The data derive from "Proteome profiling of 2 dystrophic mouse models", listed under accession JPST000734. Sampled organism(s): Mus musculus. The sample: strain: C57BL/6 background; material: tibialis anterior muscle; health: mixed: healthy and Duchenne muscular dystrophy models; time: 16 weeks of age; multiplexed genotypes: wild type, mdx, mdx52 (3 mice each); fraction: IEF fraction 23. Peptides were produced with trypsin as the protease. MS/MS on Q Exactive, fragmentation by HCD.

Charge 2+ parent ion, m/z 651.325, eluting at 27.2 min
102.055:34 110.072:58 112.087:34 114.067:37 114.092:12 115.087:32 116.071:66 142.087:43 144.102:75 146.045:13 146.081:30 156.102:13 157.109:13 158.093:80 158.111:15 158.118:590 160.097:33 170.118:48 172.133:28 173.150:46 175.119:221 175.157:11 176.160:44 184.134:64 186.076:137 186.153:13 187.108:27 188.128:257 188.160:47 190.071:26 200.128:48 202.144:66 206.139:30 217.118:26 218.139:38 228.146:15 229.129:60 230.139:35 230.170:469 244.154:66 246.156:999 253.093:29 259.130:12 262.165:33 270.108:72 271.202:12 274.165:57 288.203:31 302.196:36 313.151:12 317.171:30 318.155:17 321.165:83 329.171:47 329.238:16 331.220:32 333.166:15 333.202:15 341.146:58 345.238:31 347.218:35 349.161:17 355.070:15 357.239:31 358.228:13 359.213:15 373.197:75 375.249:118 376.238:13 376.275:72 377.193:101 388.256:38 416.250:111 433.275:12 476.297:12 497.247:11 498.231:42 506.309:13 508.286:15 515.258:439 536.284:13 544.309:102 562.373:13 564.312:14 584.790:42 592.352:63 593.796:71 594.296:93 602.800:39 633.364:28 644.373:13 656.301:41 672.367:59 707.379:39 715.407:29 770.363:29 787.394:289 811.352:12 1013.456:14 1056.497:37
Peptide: (+229.16)-WQQDPGDAR
Match probability: 0.98
Competing matches: none
Chemical formula: C53[13C]4H85N16[15N]O18 | Theoretical neutral mass: 1300.6363 Da | Matched intensity: 46% | Bonds covered: 6 of 8 | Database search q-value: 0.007 | Protein match: Alpha-protein kinase 3 (Alpk3, Q924C5) | Residues: 703-711 | Taxon: Mus musculus | Order not shown by the fragments: P5-D7
Fragment matches: 112.087 R-17 immonium | 157.109 y1-18 | 158.093 y1-17 | 175.119 y1 | 228.146 y2-18 | 229.129 y2-17 | 230.170 intact tag | 246.156 y2 | 270.108 internal-DPG | 341.146 internal-QDP | 388.256 a1 | 416.250 b1 | 497.247 y5-18 | 498.231 y5-17 | 515.258 y5 | 544.309 b2 | 644.373 a3 | 672.367 b3 | 770.363 b4-17 | 787.394 b4 | 1056.497 b7